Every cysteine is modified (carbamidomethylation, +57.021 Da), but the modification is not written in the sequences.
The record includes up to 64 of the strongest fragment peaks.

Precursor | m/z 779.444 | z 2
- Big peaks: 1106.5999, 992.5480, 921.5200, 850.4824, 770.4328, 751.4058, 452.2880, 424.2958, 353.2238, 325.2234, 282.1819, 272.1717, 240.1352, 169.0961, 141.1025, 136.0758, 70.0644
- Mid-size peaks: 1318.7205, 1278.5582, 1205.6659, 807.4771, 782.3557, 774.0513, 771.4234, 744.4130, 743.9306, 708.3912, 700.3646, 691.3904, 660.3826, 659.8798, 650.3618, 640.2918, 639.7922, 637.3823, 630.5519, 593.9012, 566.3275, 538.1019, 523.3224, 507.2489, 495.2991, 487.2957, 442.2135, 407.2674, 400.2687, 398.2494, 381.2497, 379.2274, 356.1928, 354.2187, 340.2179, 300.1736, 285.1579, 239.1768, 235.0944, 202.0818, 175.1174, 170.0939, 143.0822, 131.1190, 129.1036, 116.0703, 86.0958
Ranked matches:
1. APLGRAVPGLPGAEPR - 90%
Mods: none
Molecular formula: C69H116N22O19
Calculated mass: 1556.8787 Da
Share of listed intensity explained: 26%
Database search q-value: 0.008
Protein match: TATA box-binding protein-like 1 (TBPL1, A0A9L0S022)
Stretches of unproven order: G4-R5, V7-E14
Annotation: 175.1174 y1, 272.1717 y2, 992.5480 y10, 743.9306 y15(2+), 169.0961 b2, 282.1819 b3, 495.2991 b5, 141.1025 a2, 770.4328 p-H2O(2+), 398.2494 int(LGRA), 70.0644 imm P, 86.0958 imm L/I

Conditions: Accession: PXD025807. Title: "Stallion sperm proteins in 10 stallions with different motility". The sample was prepared from Equus caballus. Recorded for this sample: material: spermatozoa; method: reversed-phase UHPLC, positive ESI, Q-TOF, auto MS/MS, label-free. The digesting enzyme was trypsin. Fragmentation used: CID.